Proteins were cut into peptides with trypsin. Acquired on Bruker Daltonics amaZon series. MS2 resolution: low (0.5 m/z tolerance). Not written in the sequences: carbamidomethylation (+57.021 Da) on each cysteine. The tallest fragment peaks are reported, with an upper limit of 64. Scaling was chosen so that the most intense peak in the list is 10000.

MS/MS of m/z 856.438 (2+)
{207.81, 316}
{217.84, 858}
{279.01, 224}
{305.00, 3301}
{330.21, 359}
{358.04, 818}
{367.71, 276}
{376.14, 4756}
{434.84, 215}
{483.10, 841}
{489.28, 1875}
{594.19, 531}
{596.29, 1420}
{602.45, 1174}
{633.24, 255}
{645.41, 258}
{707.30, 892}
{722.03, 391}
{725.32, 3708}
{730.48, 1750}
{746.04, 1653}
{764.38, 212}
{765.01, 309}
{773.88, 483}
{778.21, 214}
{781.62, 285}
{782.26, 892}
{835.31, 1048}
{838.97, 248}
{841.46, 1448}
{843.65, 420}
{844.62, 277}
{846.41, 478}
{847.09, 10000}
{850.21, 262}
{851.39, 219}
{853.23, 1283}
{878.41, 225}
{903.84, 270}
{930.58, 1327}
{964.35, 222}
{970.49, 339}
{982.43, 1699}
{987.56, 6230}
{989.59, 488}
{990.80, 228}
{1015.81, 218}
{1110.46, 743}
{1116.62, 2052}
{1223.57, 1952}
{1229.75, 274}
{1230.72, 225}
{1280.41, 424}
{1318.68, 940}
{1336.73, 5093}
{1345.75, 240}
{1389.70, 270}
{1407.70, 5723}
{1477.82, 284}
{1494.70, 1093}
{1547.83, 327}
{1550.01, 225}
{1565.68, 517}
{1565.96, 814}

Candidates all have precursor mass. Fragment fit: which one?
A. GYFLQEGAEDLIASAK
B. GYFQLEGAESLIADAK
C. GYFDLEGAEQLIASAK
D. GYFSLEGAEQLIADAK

The answer is C.

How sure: 99%
Explained peaks: 305.00 is y3, 376.14 is y4, 483.10 is b4, 489.28 is y5, 596.29 is b5, 602.45 is y6, 707.30 is b6-H2O, 725.32 is b6, 730.48 is y7, 764.38 is b7-H2O, 782.26 is b7, 835.31 is b8-H2O, 841.46 is y8-H2O, 847.09 is p-H2O++, 930.58 is y9, 964.35 is b9-H2O, 970.49 is y10-NH3, 982.43 is b9, 987.56 is y10, 1110.46 is b10, 1116.62 is y11, 1223.57 is b11, 1229.75 is y12, 1230.72 is y12 isotope, 1318.68 is b12-H2O, 1336.73 is b12, 1389.70 is b13-H2O, 1407.70 is b13, 1477.82 is b14-NH3, 1494.70 is b14, 1547.83 is b15-H2O, 1565.96 is b15